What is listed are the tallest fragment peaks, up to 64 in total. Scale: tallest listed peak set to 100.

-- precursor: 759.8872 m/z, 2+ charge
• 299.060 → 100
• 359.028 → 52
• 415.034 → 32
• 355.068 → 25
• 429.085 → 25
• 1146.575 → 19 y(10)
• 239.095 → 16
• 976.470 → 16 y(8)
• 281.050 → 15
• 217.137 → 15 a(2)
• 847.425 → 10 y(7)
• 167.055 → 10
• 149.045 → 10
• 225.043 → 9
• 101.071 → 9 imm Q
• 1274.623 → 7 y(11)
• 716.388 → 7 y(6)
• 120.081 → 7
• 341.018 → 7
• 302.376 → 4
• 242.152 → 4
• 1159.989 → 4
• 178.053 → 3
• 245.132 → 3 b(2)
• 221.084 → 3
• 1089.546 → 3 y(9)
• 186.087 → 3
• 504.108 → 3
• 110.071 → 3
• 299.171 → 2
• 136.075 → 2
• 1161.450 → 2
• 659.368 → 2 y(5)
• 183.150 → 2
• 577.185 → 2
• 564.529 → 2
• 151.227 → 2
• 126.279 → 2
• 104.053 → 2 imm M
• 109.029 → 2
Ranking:
  MLQGLEMGELLER	99%
Modified residues: none | Theoretical neutral mass: 1517.7582 Da | Explained intensity: 21% | Backbone bonds with an ion: 7 of 12 | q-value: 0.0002

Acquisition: Peptides were generated by digestion with trypsin. Tandem mass spectra were obtained on Orbitrap Fusion. The peak lists were processed by MaxQuant, which moves fragments of known charge to their 1+ m/z.